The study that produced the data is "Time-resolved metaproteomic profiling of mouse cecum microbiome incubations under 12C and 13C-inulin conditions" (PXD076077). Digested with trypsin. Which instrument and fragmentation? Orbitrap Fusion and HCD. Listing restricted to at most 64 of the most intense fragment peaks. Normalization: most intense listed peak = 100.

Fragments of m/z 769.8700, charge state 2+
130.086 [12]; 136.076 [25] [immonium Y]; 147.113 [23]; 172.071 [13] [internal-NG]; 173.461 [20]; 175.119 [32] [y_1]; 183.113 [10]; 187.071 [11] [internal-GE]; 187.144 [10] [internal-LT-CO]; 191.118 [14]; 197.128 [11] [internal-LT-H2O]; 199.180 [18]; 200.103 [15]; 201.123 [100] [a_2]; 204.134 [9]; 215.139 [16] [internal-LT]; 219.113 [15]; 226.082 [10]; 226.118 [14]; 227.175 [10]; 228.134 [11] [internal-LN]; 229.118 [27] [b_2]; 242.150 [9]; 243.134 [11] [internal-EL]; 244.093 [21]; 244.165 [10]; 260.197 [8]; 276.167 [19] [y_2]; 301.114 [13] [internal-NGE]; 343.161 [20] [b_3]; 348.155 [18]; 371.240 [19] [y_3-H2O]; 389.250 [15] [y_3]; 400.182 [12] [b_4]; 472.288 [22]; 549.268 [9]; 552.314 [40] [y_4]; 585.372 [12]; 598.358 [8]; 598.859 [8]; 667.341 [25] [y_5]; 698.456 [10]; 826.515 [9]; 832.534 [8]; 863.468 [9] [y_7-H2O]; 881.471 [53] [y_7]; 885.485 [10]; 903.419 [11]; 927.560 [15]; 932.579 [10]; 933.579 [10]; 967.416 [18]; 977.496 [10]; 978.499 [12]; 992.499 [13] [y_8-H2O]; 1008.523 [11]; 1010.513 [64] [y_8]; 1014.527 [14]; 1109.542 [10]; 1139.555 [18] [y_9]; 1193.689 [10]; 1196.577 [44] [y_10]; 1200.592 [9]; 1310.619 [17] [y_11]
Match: DLNGEELTDYLTR, probability 99%
Mods: none
Molecular formula: C65H103N17O26
Theoretical neutral mass: 1537.7260 Da
Precursor error: -0.4 ppm
Intensity explained: 58%
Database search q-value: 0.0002
Observed mass: 1537.725 Da